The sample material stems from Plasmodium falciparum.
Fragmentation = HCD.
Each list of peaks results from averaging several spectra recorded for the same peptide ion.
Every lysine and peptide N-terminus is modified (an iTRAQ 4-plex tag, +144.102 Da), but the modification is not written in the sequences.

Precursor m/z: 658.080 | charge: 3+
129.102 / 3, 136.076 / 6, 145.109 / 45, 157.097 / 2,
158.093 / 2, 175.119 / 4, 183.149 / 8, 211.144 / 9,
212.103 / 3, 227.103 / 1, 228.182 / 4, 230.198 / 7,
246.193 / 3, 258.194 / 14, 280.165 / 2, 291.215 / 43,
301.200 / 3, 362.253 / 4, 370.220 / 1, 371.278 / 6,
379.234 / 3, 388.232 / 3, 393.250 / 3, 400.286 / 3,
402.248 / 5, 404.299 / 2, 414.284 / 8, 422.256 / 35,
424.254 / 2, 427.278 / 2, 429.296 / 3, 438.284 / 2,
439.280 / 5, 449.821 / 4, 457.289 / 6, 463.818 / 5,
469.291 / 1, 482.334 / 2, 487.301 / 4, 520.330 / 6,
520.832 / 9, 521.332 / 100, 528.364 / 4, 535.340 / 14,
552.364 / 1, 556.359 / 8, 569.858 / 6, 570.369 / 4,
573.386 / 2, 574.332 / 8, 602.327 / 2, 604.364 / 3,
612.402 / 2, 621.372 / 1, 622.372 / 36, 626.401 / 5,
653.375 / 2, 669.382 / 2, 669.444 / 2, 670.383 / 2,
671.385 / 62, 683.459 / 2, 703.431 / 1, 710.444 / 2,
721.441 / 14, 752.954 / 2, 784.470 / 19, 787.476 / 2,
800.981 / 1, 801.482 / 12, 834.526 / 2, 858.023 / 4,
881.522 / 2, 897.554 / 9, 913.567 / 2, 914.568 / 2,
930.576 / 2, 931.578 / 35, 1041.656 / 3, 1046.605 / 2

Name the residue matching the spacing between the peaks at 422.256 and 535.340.
gap=113.084; residue=leucine or isoleucine (L/I); residue mass=113.084

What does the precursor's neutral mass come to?
The expression (m/z − 1.00728) × 3 evaluates to 1971.218 Da.

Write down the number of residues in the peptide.
Residue count: 14.

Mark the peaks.
145.109	whole tag
183.149	LP-CO internal
211.144	LP internal
230.198	a1
258.194	b1
291.215	y1
371.278	b2
414.284	b5^2
422.256	y2
457.289	y7-H2O^2
463.818	b6^2
487.301	KVD internal
521.332	b7^2
535.340	y3
556.359	PSKV internal
569.858	b8^2
570.369	LPSK internal
574.332	SKVD internal
604.364	y4-H2O
622.372	y4
626.401	b9^2
671.385	PSKVD internal
703.431	y5-H2O
710.444	b11-H2O^2
721.441	y5
752.954	y11^2
801.482	y12^2
834.526	y6
858.023	y13^2
913.567	y7-H2O
931.578	y7
1041.656	b7
1046.605	y8

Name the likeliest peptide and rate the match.
1. ILPSKVDPLVSLMK, confident

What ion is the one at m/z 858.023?
m/z 858.023 represents y13^2, namely the last 13 residues (LPSKVDPLVSLMK), charge 2+.

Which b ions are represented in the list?
b1, b2, b5, b6, b7, b8 and b9.

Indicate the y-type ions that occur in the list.
y1, y2, y3, y4, y5, y6, y7, y8, y11, y12 and y13.